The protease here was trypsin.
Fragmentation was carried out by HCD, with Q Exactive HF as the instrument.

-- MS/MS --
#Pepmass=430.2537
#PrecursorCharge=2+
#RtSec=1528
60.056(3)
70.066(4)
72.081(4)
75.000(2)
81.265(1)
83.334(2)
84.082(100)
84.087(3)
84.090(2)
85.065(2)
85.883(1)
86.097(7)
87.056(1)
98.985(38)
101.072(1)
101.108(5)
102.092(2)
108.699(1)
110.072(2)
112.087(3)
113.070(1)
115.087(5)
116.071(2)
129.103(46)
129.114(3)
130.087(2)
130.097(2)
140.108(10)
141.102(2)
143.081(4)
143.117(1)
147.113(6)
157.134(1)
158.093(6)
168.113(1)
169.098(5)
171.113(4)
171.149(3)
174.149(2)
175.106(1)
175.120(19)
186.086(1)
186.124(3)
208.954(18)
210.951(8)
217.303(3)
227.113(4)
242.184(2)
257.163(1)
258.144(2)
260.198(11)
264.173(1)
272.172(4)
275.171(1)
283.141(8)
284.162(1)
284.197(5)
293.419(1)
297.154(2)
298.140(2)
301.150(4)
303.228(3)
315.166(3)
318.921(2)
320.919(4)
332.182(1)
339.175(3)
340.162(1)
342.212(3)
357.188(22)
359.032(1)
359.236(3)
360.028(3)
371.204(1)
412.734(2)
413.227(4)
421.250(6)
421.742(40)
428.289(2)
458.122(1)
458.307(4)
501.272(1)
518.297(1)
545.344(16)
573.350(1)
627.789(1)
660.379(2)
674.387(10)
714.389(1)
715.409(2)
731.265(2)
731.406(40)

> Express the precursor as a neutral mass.
Using (m/z − 1.00728) × 2, the mass is 858.493 Da.

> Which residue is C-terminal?
R = arginine.

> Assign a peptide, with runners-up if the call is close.
KGESVK[+56.0262]R
Certainty: probable, 90%

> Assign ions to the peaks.
175.120 y1, 359.236 y2, 458.307 y3, 545.344 y4, 674.387 y5, 731.406 y6, 186.124 b2, 315.166 b3, 501.272 b5, 158.093 y1-NH3, 342.212 y2-NH3, 264.173 y4-H2O^2, 714.389 y6-NH3, 168.113 b2-H2O, 169.098 b2-NH3, 297.154 b3-H2O, 298.140 b3-NH3, 101.108 a1, 421.250 precursor-H2O^2, 421.742 precursor-NH3^2, 72.081 immonium V, 84.082 immonium K-NH3, 112.087 immonium R-NH3, 129.114 immonium R

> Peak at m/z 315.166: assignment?
m/z 315.166 is due to b3, that is, the first 3 residues (KGE), charge 1+.

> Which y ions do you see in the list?
y1, y2, y3, y4, y5 and y6.

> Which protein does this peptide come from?
Poly(rC)-binding protein 1 (PCBP1, Q15365), residues 32 to 38.